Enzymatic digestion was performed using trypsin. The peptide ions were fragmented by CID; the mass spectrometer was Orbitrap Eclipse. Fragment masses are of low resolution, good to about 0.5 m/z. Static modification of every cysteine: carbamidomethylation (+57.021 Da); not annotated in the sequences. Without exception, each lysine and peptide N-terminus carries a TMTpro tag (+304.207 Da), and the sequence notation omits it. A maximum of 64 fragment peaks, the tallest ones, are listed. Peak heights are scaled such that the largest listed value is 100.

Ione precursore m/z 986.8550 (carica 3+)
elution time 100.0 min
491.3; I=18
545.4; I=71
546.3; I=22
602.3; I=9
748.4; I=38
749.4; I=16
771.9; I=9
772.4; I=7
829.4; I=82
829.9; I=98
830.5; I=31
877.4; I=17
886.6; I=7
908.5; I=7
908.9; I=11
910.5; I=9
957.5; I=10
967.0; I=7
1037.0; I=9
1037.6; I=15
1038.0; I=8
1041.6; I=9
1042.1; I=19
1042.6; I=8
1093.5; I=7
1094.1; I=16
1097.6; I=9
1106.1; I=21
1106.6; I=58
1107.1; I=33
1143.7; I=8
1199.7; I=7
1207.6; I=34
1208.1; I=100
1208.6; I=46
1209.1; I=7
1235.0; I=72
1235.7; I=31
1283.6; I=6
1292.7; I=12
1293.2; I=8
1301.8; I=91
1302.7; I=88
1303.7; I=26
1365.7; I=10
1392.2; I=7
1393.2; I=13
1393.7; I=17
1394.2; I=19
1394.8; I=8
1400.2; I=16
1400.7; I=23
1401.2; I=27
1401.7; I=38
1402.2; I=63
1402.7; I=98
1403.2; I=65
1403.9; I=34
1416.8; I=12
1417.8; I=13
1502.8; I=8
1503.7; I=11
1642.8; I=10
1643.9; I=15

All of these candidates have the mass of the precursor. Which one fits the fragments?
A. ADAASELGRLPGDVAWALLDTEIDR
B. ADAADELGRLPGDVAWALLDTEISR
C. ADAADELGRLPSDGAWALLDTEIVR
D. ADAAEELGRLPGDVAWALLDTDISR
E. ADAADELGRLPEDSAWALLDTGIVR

Pick E, ADAADELGRLPEDSAWALLDTGIVR. Per candidate, the matched b and y ions number 9 for A, 10 for B, 9 for C, 4 for D and 21 for E.

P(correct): 99%
Peak annotations:
  829.9 b13^2
  1301.8 y12
  1302.7 y12 13C
  1235.0 y23^2
  545.4 y5
  748.4 b5
  1207.6 b20^2
  546.3 y5 13C
  1106.1 y20^2
  491.3 b2
  877.4 b6
  749.4 b5 13C
  1393.2 b24^2
  1417.8 y13 13C
  1416.8 y13
  908.9 b15^2
  1642.8 y15
  957.5 y9
  771.9 b12^2
  602.3 b9^2
  1041.6 y19^2
  1037.0 b17^2
  1143.7 y10
  1093.5 b18^2
  886.6 y8